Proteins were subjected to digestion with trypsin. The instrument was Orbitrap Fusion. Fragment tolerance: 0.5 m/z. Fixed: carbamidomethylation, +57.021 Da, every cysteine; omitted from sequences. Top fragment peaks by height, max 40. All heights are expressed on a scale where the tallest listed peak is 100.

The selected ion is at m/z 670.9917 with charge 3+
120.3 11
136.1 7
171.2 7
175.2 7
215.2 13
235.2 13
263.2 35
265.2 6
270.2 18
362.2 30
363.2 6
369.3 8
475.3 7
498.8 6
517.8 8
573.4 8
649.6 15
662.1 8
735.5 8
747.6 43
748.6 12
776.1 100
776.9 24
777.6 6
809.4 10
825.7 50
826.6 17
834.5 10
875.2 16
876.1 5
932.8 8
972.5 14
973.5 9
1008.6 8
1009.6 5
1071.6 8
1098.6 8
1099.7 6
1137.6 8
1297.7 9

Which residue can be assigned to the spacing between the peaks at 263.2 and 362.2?
The peaks are 99.0 apart, matching valine (V) with residue mass 99.1.

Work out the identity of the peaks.
175.2 is y1 +R, 475.3 is y4 +GKD, 735.5 is y6 +FL, 1008.6 is y9 +SAD, 1137.6 is y10 +E, 1297.7 is y11 +C, 649.6 is y11^2+, 747.6 is y13^2+ +PV, 498.8 is y13^3+, 776.1 is y14^2+ +G, 517.8 is y14^3+, 825.7 is y15^2+ +V, 875.2 is y16^2+ +V, 932.8 is y17^2+ +D, 263.2 is b2 +FD, 362.2 is b3 +V, 235.2 is a2, 120.3 is imm. F, 363.2 is b3 isotope, 1009.6 is y9 isotope

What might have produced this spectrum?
{"FDVVGPVCESADFLGKDR": "99%"}

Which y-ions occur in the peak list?
y1, y4, y6, y9, y10, y11, y13, y14, y15, y16 and y17.

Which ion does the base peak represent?
What appears at m/z 776.1 is y14^2+, namely the last 14 residues (GPVCESADFLGKDR), charge 2+.

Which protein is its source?
Diaminopimelate decarboxylase 1, chloroplastic (LYSA1, Q949X7), residues 404 to 421 (other genes whose proteins hold it: 4).

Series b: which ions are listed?
b2 and b3.